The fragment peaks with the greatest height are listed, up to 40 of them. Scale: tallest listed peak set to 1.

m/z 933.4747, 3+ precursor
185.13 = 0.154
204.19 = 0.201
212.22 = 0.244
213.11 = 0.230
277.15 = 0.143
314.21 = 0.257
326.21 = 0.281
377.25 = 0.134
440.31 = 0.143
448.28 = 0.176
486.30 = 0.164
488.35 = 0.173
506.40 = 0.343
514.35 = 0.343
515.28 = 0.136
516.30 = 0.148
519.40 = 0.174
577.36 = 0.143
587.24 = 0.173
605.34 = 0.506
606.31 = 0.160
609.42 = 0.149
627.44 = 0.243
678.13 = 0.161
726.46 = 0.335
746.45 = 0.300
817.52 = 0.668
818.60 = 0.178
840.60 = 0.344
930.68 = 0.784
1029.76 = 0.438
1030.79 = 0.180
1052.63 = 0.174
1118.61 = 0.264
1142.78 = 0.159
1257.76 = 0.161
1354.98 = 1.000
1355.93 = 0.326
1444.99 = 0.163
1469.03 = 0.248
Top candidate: ASAFEVPTDAEIVNPDLVIANLAEDGK, 0.99
Molecular formula: C123H196N30O44 | Calculated monoisotopic mass: 2797.4022 Da | Intensity explained: 68% | Bond coverage: 15 of 26 | Protein: DNA-directed RNA polymerase subunit alpha (rpoA, Q9RSJ6) | Position in protein: 105-131 | Species: Deinococcus radiodurans | Precursor neutral mass: 2797.402 Da
Marked peaks: 204.19 [y2]; 212.22 [b3-H2O]; 377.25 [b4]; 448.28 [y4]; 488.35 [b5-H2O]; 506.40 [b5]; 519.40 [y5]; 577.36 [a6]; 605.34 [b6]; 606.31 [b6 isotope]; 678.13 [y13++]; 746.45 [y7]; 817.52 [y8]; 818.60 [y8 isotope]; 930.68 [y9]; 1029.76 [y10]; 1030.79 [y10 isotope]; 1118.61 [b11]; 1142.78 [y11]; 1257.76 [y12]; 1354.98 [y13]; 1355.93 [y13 isotope]; 1444.99 [b14]; 1469.03 [y14]

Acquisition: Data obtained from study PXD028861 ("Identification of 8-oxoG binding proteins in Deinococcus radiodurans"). Organism: Deinococcus radiodurans R1 = ATCC 13939 = DSM 20539. Lysates were pulled down with biotinylated 8-oxoG or unmodified 24-mer RNA on streptavidin beads and eluted with high salt. The eluate was run briefly into SDS-PAGE and digested with trypsin in-gel. LC-MS/MS on Orbitrap, with Sequest HT spectral counting. Recorded for this sample: strain: R1 (ATCC 13939); material: whole-cell lysate; genotype: wild type; treatment: 8-oxoG-modified RNA bait; medium: TGY; time: harvested at OD600 0.8; extract: RNA affinity pull-down eluate. Proteolysis was carried out with trypsin. Fragmentation: HCD. The fragment scans are low resolution (about ±0.5 m/z).